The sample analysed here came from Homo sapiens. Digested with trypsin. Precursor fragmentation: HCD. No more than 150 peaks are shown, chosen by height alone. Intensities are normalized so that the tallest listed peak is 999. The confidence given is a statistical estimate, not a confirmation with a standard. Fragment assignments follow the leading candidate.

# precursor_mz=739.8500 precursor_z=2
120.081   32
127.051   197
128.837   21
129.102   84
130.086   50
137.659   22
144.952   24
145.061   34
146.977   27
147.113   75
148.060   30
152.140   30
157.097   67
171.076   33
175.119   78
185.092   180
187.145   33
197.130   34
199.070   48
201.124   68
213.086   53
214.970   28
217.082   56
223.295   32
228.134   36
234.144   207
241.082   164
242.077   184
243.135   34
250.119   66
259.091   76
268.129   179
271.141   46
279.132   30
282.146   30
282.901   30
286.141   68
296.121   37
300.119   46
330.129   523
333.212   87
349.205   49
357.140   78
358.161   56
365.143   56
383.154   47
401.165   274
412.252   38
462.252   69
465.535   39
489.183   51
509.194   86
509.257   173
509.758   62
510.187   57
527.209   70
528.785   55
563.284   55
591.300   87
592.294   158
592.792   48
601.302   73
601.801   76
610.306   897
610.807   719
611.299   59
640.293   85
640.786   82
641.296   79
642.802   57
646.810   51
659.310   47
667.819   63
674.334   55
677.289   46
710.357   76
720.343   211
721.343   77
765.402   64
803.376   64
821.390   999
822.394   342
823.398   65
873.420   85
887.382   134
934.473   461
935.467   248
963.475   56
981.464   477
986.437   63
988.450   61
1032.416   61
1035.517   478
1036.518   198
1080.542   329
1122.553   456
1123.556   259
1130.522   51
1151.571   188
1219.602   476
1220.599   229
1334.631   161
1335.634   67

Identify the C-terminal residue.
K = lysine.

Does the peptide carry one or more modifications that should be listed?
Yes, it is modified: carbamylation on the N-terminus.

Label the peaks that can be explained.
y1	147.113
y2	234.144
y3	333.212
y4	462.252
y5	591.300
y6	720.343
y7	821.390
y8	934.473
y9	1035.517
y10	1122.553
y11	1219.602
y11++	610.306
y12	1334.631
y12++	667.819
b1	145.061
b3	357.140
y1-H2O	129.102
y1-NH3	130.086
y7-H2O	803.376
y9-H2O++	509.257
y11-H2O++	601.302
y11-NH3++	601.801
y12-NH3++	659.310
b2-H2O	242.077
b5-H2O	527.209
b6-H2O	640.293
internal PS-CO	157.097
internal PS	185.092
internal DP	213.086
internal EE-H2O	241.082
internal EE	259.091
internal PST-H2O	268.129
internal PST	286.141
internal DPS	300.119
internal EEV	358.161
internal DPST	401.165
internal TEEE	489.183
y9-H2O++ isotope	509.758
y11++ isotope	610.807
y6 isotope	721.343
y7 isotope	822.394
y7 2nd isotope	823.398
y9 isotope	1036.518
y10 isotope	1123.556
y11 isotope	1220.599
y12 isotope	1335.634

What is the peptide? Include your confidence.
(carb)-TDPSTLTEEEVSK (prob. 0.99)

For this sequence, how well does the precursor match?
The calculated m/z equals 739.8465; accordingly, the error equals +4.8 ppm.

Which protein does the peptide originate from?
Monofunctional C1-tetrahydrofolate synthase, mitochondrial (MTHFD1L, Q6UB35), residues 548 to 560.

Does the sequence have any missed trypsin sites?
The peptide contains none.

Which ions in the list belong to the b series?
b1 and b3.